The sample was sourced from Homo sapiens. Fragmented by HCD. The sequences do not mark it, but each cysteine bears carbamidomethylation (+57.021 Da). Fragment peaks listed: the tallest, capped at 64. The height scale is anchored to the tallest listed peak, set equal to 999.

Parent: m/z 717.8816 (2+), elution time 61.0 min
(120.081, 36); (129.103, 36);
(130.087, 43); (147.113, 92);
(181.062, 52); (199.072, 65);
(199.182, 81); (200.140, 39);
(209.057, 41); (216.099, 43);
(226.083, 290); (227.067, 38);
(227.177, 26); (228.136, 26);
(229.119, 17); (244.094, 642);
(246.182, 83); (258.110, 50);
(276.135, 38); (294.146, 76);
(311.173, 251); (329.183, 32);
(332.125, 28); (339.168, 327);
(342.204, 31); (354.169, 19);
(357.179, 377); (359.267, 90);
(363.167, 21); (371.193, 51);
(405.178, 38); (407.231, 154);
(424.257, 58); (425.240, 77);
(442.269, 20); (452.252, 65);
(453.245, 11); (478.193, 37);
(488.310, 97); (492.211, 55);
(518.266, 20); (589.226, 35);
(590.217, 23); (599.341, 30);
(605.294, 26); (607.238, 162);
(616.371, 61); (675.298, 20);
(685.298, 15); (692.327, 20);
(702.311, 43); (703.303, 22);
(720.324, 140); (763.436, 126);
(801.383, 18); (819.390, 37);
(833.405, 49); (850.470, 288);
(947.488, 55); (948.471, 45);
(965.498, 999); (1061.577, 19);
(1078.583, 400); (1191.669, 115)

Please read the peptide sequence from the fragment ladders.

The precursor at m/z 717.8816, charge 2+, has a neutral mass of 1433.749 Da.

The y-ion series, read from the C-terminus, with a start of 19.018 (water plus a proton):
y1 147.113: +128.095 = K
y2 246.182: +99.069 = V
y3 359.267: +113.085 = L/I
y4 488.310: +129.043 = E
y5 616.371: +128.061 = Q
y6 763.436: +147.065 = F
y7 850.470: +87.034 = S
y8 965.498: +115.028 = D
y9 1078.583: +113.085 = L/I
y10 1191.669: +113.086 = L/I
End of the y ladder to MH+: 243.09 = possibly D + Q, or E + N, or G + W (order not shown)

From the N-terminus, the b series, with one proton (1.007) as its origin:
b2 244.094: +243.087 = possibly D + Q, or E + N, or G + W (order not shown)
b3 357.179: +113.085 = L/I
b ion 819.390: +462.211 = a gap, not read here

The steps fix [243.087]LLDSFQELVK, where a mass stands for residues that they leave open. L = Leu or Ile.

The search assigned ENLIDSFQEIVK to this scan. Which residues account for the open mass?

243.087 Da is EN, whose residues add up to 243.086.
Its calculated mass is 1433.740 Da, and the precursor gives 1433.749.

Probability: 0.99
Peak identities:
- 120.081: Imm-F
- 129.103: y1-H2O
- 130.087: y1-NH3
- 147.113: y1
- 199.182: internal LI-CO
- 200.140: internal NL-CO
- 216.099: a2
- 226.083: b2-H2O
- 227.067: b2-NH3
- 227.177: internal LI
- 228.136: internal NL
- 229.119: internal ID
- 244.094: b2
- 246.182: y2
- 258.110: internal QE
- 276.135: internal FQ
- 329.183: a3
- 339.168: b3-H2O
- 342.204: internal LID
- 357.179: b3
- 359.267: y3
- 363.167: internal SFQ
- 371.193: internal QEI
- 405.178: internal FQE
- 452.252: b4-H2O
- 478.193: internal DSFQ
- 488.310: y4
- 492.211: internal SFQE
- 518.266: internal FQEI
- 599.341: y5-NH3
- 616.371: y5
- 763.436: y6
- 801.383: b7-H2O
- 819.390: b7
- 850.470: y7
- 947.488: y8-H2O
- 948.471: y8-NH3
- 965.498: y8
- 1078.583: y9
- 1191.669: y10